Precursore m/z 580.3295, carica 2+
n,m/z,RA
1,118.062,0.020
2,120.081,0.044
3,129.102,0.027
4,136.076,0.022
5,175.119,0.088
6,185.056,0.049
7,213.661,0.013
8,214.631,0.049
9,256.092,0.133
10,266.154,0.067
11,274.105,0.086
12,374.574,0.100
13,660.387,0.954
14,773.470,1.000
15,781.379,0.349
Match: DSALIMQLLR (0.90)
Mods: none | Elemental formula: C50H90N14O15S | Theoretical neutral mass: 1158.6431 Da | Precursor mass error: +1.2 ppm | Protein match: 14-3-3-like protein (erb14, Q7X7A7) | Organism: Chlamydomonas reinhardtii | Measured neutral mass: 1158.644 Da | Order not shown by the fragments: D1-A3, M6-L9
Ions assigned:
  175.119 y1
  185.056 b2-H2O
  256.092 b3-H2O
  274.105 b3
  660.387 y5
  773.470 y6

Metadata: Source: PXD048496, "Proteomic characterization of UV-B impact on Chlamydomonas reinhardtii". Sample source (organism): Chlamydomonas reinhardtii. The sample: material: cells, membrane-enriched pellet; treatment: UV-B; time: 16 h; medium: High Salt Medium. The sample was digested using trypsin. Acquisition instrument: Q Exactive HF.